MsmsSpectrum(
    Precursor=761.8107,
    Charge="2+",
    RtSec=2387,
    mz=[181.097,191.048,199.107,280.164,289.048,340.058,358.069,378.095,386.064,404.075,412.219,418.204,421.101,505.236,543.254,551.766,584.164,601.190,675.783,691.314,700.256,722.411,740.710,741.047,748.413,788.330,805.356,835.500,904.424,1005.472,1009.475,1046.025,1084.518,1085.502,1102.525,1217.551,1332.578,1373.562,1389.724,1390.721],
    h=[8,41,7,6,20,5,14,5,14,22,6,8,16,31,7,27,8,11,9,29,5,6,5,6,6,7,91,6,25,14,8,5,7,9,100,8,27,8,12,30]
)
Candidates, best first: {"[Carbamyl]-M[Oxidation]DDPTVNWSNER": "99%"}
Intensity explained: 71%
Protein's organism: Homo sapiens
Measured neutral mass: 1521.607 Da
Peak assignments: y3 = 418.204, y4 = 505.236, y5 = 691.314, y6 = 805.356, y7 = 904.424, y8 = 1005.472, y9 = 1102.525, y9++ = 551.766, y10 = 1217.551, y11 = 1332.578, b1 = 191.048, b3 = 421.101, y6-NH3 = 788.330, y9-H2O = 1084.518, y9-NH3 = 1085.502, y9-NH3++ = 543.254, b5-H2O = 601.190, b6-H2O = 700.256, int(PT-H2O) = 181.097, int(PT) = 199.107, int(PTVN) = 412.219

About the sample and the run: Origin (species): Homo sapiens. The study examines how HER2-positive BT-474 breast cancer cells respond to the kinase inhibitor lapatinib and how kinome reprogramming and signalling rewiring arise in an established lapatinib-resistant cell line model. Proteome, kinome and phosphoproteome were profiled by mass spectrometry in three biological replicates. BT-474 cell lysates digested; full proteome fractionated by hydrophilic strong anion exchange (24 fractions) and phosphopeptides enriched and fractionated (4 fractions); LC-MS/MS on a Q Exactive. Recorded for this sample: strain: BT-474; material: cultured breast cancer cells; extract: full proteome, hydrophilic strong anion exchange fractionation; fraction: 18. Peptides were produced with trypsin as the protease. Fragmentation: HCD.